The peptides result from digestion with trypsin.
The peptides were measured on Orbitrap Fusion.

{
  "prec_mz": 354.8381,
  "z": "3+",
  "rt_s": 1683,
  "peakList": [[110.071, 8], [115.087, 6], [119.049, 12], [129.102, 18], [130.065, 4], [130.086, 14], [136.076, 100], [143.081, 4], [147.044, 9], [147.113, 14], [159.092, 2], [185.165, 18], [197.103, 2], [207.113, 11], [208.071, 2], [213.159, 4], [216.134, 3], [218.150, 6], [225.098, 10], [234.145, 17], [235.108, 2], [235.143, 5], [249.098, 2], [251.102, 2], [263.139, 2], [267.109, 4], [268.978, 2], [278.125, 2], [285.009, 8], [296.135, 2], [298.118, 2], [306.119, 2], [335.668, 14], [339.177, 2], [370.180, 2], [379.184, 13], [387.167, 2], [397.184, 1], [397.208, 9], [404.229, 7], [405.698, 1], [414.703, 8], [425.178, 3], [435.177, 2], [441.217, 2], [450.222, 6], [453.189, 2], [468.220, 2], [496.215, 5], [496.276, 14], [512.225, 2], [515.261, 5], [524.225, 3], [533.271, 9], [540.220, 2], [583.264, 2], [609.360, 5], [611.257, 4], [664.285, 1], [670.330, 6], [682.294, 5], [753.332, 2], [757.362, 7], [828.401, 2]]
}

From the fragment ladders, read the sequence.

The precursor at m/z 354.8381, charge 3+, has a neutral mass of 1061.492 Da.

y series from the C-terminal end, starting value H2O + H+ (19.018):
y1 147.113: +128.095 = K
y2 218.150: +71.037 = A
y3 404.229: +186.079 = W
y4 533.271: +129.042 = E
y5 670.330: +137.059 = H
y6 757.362: +87.032 = S
y7 828.401: +71.039 = A
Final y -> MH+: 234.10 = a gap, perhaps A + Y, or F + S, or H + P

The steps fix <gap 234.10>ASHEWAK, where a mass stands for residues that they leave open.

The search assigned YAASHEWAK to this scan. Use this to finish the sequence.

234.10: YA, 234.100 by calculation
The peptide's calculated mass is 1061.493 Da.

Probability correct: 99%
Peaks accounted for: Y immonium = 136.08, y1-H2O = 129.10, y1 = 147.11, y1-NH3 = 130.09, y5^2+ = 335.67, y6^2+ = 379.18, a2 = 207.11, internal-SH = 225.10, y4 = 533.27, y7^2+ = 414.70, H immonium = 110.07, y6 = 757.36, y3 = 404.23, y8^2+ = 450.22, y5 = 670.33, internal-AA-CO = 115.09, y2 = 218.15, y4-H2O = 515.26, internal-HE = 267.11, internal-AA = 143.08, internal-ASHE = 425.18, internal-HEWA = 524.23, internal-SHEW = 540.22, internal-HEW = 453.19, internal-SH-CO = 197.10, y6-H2O^2+ = 370.18, internal-ASH = 296.14, W immonium = 159.09, internal-HEW-H2O = 435.18, y8-H2O^2+ = 441.22, y7 = 828.40, b2 = 235.11, b5-H2O = 512.23, internal-ASH-H2O = 278.13, internal-EWA = 387.17, internal-HE-H2O = 249.10, y7-H2O^2+ = 405.70